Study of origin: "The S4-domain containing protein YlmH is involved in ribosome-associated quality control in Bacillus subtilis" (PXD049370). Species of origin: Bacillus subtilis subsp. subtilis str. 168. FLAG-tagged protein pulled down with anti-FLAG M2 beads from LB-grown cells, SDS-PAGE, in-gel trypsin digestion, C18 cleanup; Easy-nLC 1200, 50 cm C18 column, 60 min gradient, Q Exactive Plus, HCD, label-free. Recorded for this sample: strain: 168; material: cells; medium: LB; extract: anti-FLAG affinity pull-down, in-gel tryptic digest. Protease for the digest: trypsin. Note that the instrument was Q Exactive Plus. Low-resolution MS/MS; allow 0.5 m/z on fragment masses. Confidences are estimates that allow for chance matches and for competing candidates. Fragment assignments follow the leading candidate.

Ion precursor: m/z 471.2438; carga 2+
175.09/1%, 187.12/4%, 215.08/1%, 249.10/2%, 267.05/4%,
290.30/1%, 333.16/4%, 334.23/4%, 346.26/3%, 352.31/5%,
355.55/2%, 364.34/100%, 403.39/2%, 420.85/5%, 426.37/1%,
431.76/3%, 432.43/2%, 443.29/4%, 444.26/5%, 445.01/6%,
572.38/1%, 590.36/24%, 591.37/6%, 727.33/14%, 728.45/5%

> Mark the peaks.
{"y1": 175.09, "a2": 187.12, "b2": 215.08, "y3": 333.16, "b3": 352.31, "y6++": 364.34, "y7++": 420.85, "y4-H2O": 443.29, "y4-NH3": 444.26, "y5": 590.36, "y6": 727.33, "y6 iso1": 728.45}

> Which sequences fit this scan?
TLHEQSAR (99%)